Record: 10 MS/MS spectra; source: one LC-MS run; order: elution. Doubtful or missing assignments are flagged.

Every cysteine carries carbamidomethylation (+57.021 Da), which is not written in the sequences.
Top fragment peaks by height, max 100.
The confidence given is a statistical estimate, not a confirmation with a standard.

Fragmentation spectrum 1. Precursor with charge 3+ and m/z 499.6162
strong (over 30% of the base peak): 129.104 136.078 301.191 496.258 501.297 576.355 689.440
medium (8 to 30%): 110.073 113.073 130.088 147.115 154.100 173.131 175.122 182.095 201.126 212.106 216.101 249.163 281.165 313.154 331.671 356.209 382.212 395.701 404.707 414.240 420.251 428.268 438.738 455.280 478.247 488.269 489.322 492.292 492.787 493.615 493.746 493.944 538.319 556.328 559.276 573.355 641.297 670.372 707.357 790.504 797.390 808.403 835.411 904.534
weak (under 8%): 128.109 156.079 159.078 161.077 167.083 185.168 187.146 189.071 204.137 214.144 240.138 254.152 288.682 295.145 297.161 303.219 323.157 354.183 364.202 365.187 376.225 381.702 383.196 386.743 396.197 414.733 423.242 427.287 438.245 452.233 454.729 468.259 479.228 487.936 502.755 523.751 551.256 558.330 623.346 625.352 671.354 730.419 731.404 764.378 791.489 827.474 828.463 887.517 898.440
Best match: QAVT[Dehydrated]NPNTISSVKR
Confidence: 85%
Monoisotopic mass: 1495.8107 Da
Matched intensity: 40%
Protein: Chaperone protein DnaK (dnaK, A0AAW9JWT8)
Residues: 56-69
Observed mass: 1495.827 Da
Residues the ladder does not order: Q1-T4, S11-V12
Marked peaks: y5 = 576.355 | b5 = 496.258 | y9^2 = 501.297 | y6 = 689.440 | p-NH3^3 = 493.944 | y1 = 175.122 | b2-H2O = 182.095 | y9-NH3^2 = 492.787 | y4 = 489.322 | b8 = 808.403 | y9-H2O^2 = 492.292 | p-H2O^3 = 493.615 | b7 = 707.357 | b5-H2O = 478.247 | b3-H2O = 281.165 | int(PNT) = 313.154 | y8 = 904.534 | b4 = 382.212 | y7-H2O^2 = 386.743 | int(AVT[Dehydrated]) = 254.152 | int(T[Dehydrated]NP) = 295.145 | y5^2 = 288.682 | int(VT[Dehydrated]N) = 297.161 | b5-NH3 = 479.228 | b4-H2O = 364.202 | y2 = 303.219 | a5 = 468.259 | b4-NH3 = 365.187

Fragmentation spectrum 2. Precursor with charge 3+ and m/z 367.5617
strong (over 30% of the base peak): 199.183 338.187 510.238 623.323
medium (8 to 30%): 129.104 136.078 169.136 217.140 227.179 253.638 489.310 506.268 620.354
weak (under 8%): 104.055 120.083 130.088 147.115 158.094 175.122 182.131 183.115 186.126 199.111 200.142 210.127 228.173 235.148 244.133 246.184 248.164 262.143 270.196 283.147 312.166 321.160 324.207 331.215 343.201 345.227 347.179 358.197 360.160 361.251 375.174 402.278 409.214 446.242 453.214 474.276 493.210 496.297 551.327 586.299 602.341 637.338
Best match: RLPESGVITK at M+1
Confidence: 55%
Observed mass: 1099.663 Da (M+1 peak)
Marked peaks: b6-NH3 = 623.323 | y1-H2O = 129.104 | b3-H2O^2 = 175.122 | y1 = 147.115 | b2 = 270.196 | y1-NH3 = 130.088 | b6-NH3^2 = 312.166 | y2 = 248.164 | y3 = 361.251 | b4 = 496.297

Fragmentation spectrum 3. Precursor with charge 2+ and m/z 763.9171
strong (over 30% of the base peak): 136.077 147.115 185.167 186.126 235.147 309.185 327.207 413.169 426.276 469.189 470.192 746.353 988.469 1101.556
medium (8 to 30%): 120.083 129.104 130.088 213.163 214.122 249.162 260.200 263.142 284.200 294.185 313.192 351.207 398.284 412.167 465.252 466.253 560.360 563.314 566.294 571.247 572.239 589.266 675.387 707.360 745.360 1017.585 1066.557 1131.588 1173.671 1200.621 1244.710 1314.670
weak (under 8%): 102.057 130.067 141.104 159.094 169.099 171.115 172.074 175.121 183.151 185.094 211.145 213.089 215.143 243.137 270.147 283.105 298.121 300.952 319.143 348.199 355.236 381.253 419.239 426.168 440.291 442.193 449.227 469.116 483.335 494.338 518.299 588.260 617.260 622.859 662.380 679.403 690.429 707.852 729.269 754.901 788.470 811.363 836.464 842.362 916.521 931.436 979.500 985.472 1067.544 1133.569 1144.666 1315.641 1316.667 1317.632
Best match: IVNVIGN[Ammonia-loss]GDVSTDIK
Confidence: 70%
Observed mass: 1525.820 Da
Marked peaks: b3 = 327.207 | y10 = 988.469 | y11 = 1101.556 | b4 = 426.276 | y1 = 147.115 | a2 = 185.167 | b2 = 213.163 | y1-H2O = 129.104 | a4 = 398.284 | y13 = 1314.670 | y2 = 260.200 | y1-NH3 = 130.088 | y12 = 1200.621 | b7-H2O = 675.387 | y5 = 563.314 | int(VNV) = 313.192 | y6 = 662.380

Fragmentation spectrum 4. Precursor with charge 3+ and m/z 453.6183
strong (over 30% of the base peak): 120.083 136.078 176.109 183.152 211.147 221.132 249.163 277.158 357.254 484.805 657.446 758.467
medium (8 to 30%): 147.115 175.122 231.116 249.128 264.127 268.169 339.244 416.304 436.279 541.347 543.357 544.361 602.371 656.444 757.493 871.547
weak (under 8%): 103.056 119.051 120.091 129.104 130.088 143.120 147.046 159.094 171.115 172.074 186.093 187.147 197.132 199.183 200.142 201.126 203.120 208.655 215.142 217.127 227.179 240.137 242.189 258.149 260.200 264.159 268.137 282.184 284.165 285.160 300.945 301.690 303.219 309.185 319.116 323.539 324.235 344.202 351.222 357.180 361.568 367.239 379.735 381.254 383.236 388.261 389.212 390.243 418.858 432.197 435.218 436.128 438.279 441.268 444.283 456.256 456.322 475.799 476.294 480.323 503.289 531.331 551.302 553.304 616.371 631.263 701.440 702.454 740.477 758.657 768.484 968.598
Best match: YIIPLGVADIKR at M+1
Confidence: 99%
Monoisotopic mass: 1356.8129 Da
Matched intensity: 48%
Protein: Alpha-ketoacid dehydrogenase subunit beta (RAK27_09515, A0AAW9JZJ1)
Residues: 188-199
Observed mass: 1357.833 Da (M+1 peak)
Residues the ladder does not order: Y1-I2
Marked peaks: a2 = 249.163 | y9^2 = 484.805 | y7 = 758.467 | imm(Y) = 136.078 | b2 = 277.158 | y5 = 602.371 | y8 = 871.547 | y10^2 = 541.347 | y8^2 = 436.279 | y3 = 416.304 | int(PLG) = 268.169 | y1 = 175.122 | y4 = 531.331 | y7^2 = 379.735 | y9 = 968.598 | int(PLGV) = 367.239 | y6 = 701.440 | y9^3 = 323.539 | y3^2 = 208.655 | int(PLGVAD) = 553.304 | y2 = 303.219 | y6^2 = 351.222 | y9-H2O^2 = 475.799 | y5^2 = 301.690 | y9-NH3^2 = 476.294 | b3 = 390.243 | int(IIP) = 324.235 | int(IPLG) = 381.254 | int(PLGVA) = 438.279 | y3-NH3^2 = 200.142

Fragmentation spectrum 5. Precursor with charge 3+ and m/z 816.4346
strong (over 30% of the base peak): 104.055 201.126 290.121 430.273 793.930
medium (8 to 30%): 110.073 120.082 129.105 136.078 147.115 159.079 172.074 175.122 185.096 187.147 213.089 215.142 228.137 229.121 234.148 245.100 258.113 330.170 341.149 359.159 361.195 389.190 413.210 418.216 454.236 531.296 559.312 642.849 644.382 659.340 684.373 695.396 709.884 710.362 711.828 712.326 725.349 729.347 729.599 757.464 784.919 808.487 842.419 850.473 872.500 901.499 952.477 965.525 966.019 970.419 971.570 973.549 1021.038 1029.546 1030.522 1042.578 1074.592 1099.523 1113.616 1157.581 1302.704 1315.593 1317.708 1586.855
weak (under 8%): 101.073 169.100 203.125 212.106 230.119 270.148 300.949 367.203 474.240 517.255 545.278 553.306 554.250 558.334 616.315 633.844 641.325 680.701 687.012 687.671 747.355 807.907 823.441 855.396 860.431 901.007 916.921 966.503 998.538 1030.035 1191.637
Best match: TGMVQETIPATGFAAYIHQPVSK at M+1
Confidence: 99%
Monoisotopic mass: 2445.2362 Da
Matched intensity: 54%
Protein: CAP-associated domain-containing protein (RAK27_16810, A0AAW9K3F6)
Residues: 54-76
Observed mass: 2446.282 Da (M+1 peak)
Residues the ladder does not order: T1-G2, P9-A10, G12-F13, A15-Y16, P20-V21
Marked peaks: y15^2 = 793.930 | b3 = 290.121 | imm(M) = 104.055 | y4 = 430.273 | y15 = 1586.855 | imm(F) = 120.082 | b4 = 389.190 | y6 = 695.396 | int(QET-H2O) = 341.149 | y2 = 234.148 | int(QE) = 258.113 | imm(H) = 110.073 | y16^2 = 850.473 | a4 = 361.195 | int(VQ) = 228.137 | y9 = 1042.578 | y10 = 1113.616 | y15-H2O^2 = 784.919 | int(QET) = 359.159 | y18^2 isotope = 966.019 | y19-NH3^2 = 1021.038 | y1 = 147.115 | y1-H2O = 129.105 | imm(Y) = 136.078 | b2 = 159.079 | y7 = 808.487 | int(TI-CO) = 187.147 | y13^2 = 709.884 | y12 = 1317.708 | y18^2 = 965.525 | y19^2 = 1029.546 | b8-H2O = 842.419 | int(TI) = 215.142 | int(PAT) = 270.148 | y17^2 = 901.007 | b5 = 517.255 | int(ATG) = 230.119 | int(PATGFA) = 545.278 | int(PATGF) = 474.240 | y5 = 558.334 | int(PA) = 169.100 | b7 = 747.355 | int(ATG-H2O) = 212.106 | b8 = 860.431 | imm(Q) = 101.073

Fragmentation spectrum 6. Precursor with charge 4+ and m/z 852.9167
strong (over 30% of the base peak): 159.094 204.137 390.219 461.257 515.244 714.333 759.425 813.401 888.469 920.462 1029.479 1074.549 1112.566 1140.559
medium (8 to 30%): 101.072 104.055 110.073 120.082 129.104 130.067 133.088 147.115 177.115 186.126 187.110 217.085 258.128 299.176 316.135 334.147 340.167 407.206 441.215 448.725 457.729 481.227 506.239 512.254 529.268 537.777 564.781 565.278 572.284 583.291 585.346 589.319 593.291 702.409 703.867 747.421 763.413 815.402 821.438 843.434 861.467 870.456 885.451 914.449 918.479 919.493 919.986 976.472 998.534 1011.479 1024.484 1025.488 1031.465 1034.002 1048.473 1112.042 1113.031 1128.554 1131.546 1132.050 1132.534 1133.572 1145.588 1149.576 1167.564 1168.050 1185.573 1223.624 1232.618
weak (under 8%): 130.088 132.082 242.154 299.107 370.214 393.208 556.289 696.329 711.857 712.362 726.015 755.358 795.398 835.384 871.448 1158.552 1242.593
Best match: TTHTAAMVTDVGGVDDKSFNQSAWEGLQAWGK at M+1
Confidence: 99%
Monoisotopic mass: 3406.5888 Da
Matched intensity: 73%
Protein: BMP family protein (RAK27_06530, A0AAW9JUP6)
Residues: 40-71
Observed mass: 3407.638 Da (M+1 peak)
Residues the ladder does not order: T1-H3, D16-N20
Marked peaks: imm(W) = 159.094 | y7 = 759.425 | y2 = 204.137 | y9 = 1074.549 | b10 = 1029.479 | b7 = 714.333 | y8 = 888.469 | y21^2 = 1140.559 | b10^2 = 515.244 | b8 = 813.401 | y4 = 461.257 | y3 = 390.219 | b6 = 583.291 | y1-H2O = 129.104 | y5 = 589.319 | y10 = 1145.588 | b8^2 = 407.206 | b11 = 1128.554 | b10-H2O^2 = 506.239 | y1 = 147.115 | y11 = 1232.618 | b5 = 512.254 | b12-H2O = 1167.564 | y2-H2O = 186.126 | y21-H2O^2 isotope = 1132.050 | int(TD) = 217.085 | y18^2 = 1034.002 | b4 = 441.215 | int(WE) = 316.135 | y20^2 = 1112.042 | y5-NH3 = 572.284 | b6-H2O = 565.278 | int(AW) = 258.128 | y18-NH3^2 = 1025.488 | b9 = 914.449 | y2-NH3 = 187.110 | y9^2 = 537.777 | imm(M) = 104.055 | imm(F) = 120.082 | int(GLQ) = 299.176 | y6 = 702.409 | b9^2 = 457.729 | b9-H2O^2 = 448.725 | b3 = 340.167 | imm(H) = 110.073 | b12^2 = 593.291 | b10-H2O = 1011.479 | b20^2 = 1024.484 | b11^2 = 564.781 | y17^2 = 976.472 | b12 = 1185.573 | y8-H2O = 870.456 | imm(Q) = 101.072 | y21-H2O^2 = 1131.546 | y9-NH3^2 = 529.268 | b7-H2O = 696.329 | b23-H2O^2 = 1158.552 | b8-H2O = 795.398 | int(GLQA) = 370.214 | int(LQ) = 242.154 | b13 = 1242.593 | y1-NH3 = 130.088 | y8-NH3 = 871.448 | b21^3 = 726.015

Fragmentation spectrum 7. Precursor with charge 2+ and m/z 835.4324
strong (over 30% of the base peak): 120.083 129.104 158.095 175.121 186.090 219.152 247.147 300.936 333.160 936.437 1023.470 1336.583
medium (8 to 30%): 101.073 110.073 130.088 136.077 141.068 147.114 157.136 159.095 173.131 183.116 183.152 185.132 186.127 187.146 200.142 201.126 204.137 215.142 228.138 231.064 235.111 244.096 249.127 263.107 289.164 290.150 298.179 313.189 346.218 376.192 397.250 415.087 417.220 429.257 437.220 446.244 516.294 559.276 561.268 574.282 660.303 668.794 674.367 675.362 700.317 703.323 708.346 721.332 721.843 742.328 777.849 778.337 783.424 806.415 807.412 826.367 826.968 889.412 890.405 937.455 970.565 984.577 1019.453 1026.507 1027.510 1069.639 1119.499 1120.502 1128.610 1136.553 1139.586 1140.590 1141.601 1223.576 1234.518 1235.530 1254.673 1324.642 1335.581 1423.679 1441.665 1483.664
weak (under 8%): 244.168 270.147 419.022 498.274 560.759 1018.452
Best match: FVVTSISPMFN[Deamidated]GNQK
Confidence: 98%
Monoisotopic mass: 1668.8181 Da
Matched intensity: 30%
Protein: TetR/AcrR family transcriptional regulator (RAK27_12820, A0AAW9K5Q6)
Residues: 160-174
Observed mass: 1668.850 Da
Residues the ladder does not order: F1-V2, P8-M9, G12-Q14
Marked peaks: imm(F) = 120.083 | b2 = 247.147 | y8 = 936.437 | y9 = 1023.470 | a2 = 219.152 | y1-H2O = 129.104 | y5 = 561.268 | y1 = 147.114 | y4 = 446.244 | imm(Q) = 101.073 | int(ISP) = 298.179 | b5-H2O = 516.294 | y6 = 708.346 | y12 = 1324.642 | y11 = 1223.576 | y10 = 1136.553 | b3 = 346.218 | b4-H2O = 429.257 | y1-NH3 = 130.088

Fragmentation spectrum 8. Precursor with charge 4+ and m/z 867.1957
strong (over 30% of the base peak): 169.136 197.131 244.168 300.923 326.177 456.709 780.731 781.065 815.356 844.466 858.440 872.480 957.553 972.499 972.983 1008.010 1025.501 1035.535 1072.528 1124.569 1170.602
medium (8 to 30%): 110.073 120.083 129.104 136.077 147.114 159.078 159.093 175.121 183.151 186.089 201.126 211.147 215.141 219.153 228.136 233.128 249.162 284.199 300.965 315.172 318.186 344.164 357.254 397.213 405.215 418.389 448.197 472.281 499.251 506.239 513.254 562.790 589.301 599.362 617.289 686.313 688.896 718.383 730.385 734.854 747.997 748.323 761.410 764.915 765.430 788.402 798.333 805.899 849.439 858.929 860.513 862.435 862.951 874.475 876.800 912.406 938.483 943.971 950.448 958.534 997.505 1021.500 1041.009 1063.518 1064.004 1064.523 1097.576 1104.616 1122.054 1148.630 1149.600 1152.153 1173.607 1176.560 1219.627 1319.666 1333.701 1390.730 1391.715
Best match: WFTHNEPIVPVEAGYLYQFHYPMEINLR at M+2
Confidence: 99%
Monoisotopic mass: 3462.6860 Da
Matched intensity: 50%
Protein: Glycoside hydrolase family 1 protein (RAK27_00820, A0AAW9JNN0)
Residues: 162-189
Observed mass: 3464.754 Da (M+2 peak)
Residues the ladder does not order: W1-N5, Y17-Q18, F19-H20, P22-I25, N26-L27
Marked peaks: b8 = 1025.501 | b9 = 1124.569 | y7 = 872.480 | y19^2 = 1170.602 | y17^2 = 1072.528 | b7^2 = 456.709 | y19^3 isotope = 781.065 | b6 = 815.356 | int(PVE) = 326.177 | y15^2 = 972.499 | y16^2 = 1008.010 | y19^3 = 780.731 | y8 = 1035.535 | imm(F) = 120.083 | y18^2 = 1122.054 | imm(Y) = 136.077 | int(PVEA) = 397.213 | y12^2 = 805.899 | b7-NH3^2 = 448.197 | b9^2 = 562.790 | imm(W) = 159.093 | b25^3 = 1021.500 | y14^2 = 943.971 | b8^2 = 513.254 | b18-NH3^2 = 1064.523 | y10 = 1319.666 | y1 = 175.121 | y13^2 = 862.435 | imm(H) = 110.073 | y17-H2O^2 = 1063.518 | y17-NH3^2 = 1064.004 | b5 = 686.313 | b6-NH3 = 798.333 | a8 = 997.505 | int(LYQ) = 405.215 | b7 = 912.406

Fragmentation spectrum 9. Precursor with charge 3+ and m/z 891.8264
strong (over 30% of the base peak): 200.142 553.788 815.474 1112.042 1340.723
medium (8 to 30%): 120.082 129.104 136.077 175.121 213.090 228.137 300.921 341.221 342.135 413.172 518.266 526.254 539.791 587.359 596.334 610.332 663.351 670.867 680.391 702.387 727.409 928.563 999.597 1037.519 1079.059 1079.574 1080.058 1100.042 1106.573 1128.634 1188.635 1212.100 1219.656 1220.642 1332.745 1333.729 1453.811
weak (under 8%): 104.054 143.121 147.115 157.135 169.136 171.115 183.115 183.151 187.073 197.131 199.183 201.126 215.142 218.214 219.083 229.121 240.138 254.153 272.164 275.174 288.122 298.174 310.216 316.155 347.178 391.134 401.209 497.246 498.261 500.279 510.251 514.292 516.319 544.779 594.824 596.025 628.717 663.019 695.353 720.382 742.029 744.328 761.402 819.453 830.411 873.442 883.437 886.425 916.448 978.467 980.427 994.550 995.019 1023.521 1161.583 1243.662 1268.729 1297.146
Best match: AM[Oxidation]KYPIVTDAILPDEAILDAELVR at M+1
Confidence: 99%
Monoisotopic mass: 2671.4143 Da
Matched intensity: 52%
Protein: 1-propanol dehydrogenase PduQ (RAK27_04030, A0AAW9JT90)
Residues: 140-163
Observed mass: 2672.457 Da (M+1 peak)
Residues the ladder does not order: A1-M2, P5-I6, T8-D9, E21-V23
Marked peaks: y12 = 1340.723 | b10^2 = 553.788 | y7 = 815.474 | y12^2 = 670.867 | y6 = 702.387 | int(PDEA) = 413.172 | b9^2 = 518.266 | b10 = 1106.573 | y8 = 928.563 | b11 = 1219.656 | y9 = 999.597 | y5 = 587.359 | int(PDE) = 342.135 | b11^2 = 610.332 | y1 = 175.121 | b12 = 1332.745 | y13 = 1453.811 | int(PD) = 213.090 | y13^2 = 727.409 | int(PDEAI) = 526.254 | y10 = 1128.634 | imm(Y) = 136.077 | imm(M) = 104.054 | b4 = 510.251 | b2 = 219.083 | b6 = 720.382 | int(TDA) = 288.122 | y11 = 1243.662 | int(TDAI) = 401.209 | b3 = 347.178 | int(DA) = 187.073 | int(VT-H2O) = 183.115 | b7 = 819.453 | b10-H2O^2 = 544.779 | int(VT) = 201.126 | int(VTD) = 316.155 | y4 = 516.319 | int(PIV) = 310.216 | int(LD) = 229.121

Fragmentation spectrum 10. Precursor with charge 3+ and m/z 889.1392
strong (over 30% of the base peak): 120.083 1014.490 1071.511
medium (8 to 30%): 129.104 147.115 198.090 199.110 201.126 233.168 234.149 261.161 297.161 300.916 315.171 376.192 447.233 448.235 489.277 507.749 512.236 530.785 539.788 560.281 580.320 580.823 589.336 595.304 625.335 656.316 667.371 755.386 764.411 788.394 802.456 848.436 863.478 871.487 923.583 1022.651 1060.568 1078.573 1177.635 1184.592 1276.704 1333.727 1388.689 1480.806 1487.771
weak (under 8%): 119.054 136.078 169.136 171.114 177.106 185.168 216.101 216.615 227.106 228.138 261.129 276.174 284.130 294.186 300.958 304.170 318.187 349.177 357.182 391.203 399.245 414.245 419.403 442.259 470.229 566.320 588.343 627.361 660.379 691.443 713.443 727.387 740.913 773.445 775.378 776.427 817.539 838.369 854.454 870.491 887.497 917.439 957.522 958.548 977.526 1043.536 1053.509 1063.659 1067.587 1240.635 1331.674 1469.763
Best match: KFDPYLVNTVVGFIGPEYLYDSK at M+1
Confidence: 99%
Monoisotopic mass: 2663.3523 Da
Matched intensity: 63%
Protein: Ethanolamine ammonia-lyase large subunit (eutB, A0AAW9JR96)
Residues: 317-339
Observed mass: 2664.396 Da (M+1 peak)
Residues the ladder does not order: K1-F2, P4-L6
Marked peaks: y9 = 1071.511 | imm(F) = 120.083 | y8 = 1014.490 | b9^2 = 539.788 | y1-H2O = 129.104 | y10 = 1184.592 | b7 = 863.478 | y12 = 1388.689 | b12 = 1333.727 | y4 = 512.236 | b9-H2O^2 = 530.785 | b10 = 1177.635 | y6 = 788.394 | y8^2 = 507.749 | b9 = 1078.573 | y2 = 234.149 | b13 = 1480.806 | y1 = 147.115 | b9-H2O = 1060.568 | b12^2 = 667.371 | b6 = 764.411 | b10-H2O^2 isotope = 580.823 | int(NT-H2O) = 198.090 | y13 = 1487.771 | int(VNT-H2O) = 297.161 | b10-H2O^2 = 580.320 | int(TV) = 201.126 | int(VNT) = 315.171 | y5 = 625.335 | b11 = 1276.704 | int(PE-CO) = 199.110 | y11 = 1331.674 | imm(Y) = 136.078 | b8 = 977.526 | b3 = 391.203 | int(IG) = 171.114 | y3 = 349.177 | int(VGF) = 304.170 | int(PY) = 261.129 | y13-H2O = 1469.763 | y7 = 917.439 | int(NT) = 216.101 | int(GFI) = 318.187 | b2 = 276.174 | int(PE) = 227.106 | b13^2 = 740.913 | y9-H2O = 1053.509 | int(GPE) = 284.130

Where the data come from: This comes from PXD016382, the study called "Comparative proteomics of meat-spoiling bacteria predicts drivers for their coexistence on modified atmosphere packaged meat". Sample conditions: material: bacterial cells; medium: meat simulation medium; time: exponential growth phase. Proteins were cut into peptides with trypsin. The measurements used Q Exactive HF-X as the mass spectrometer and HCD for fragmentation.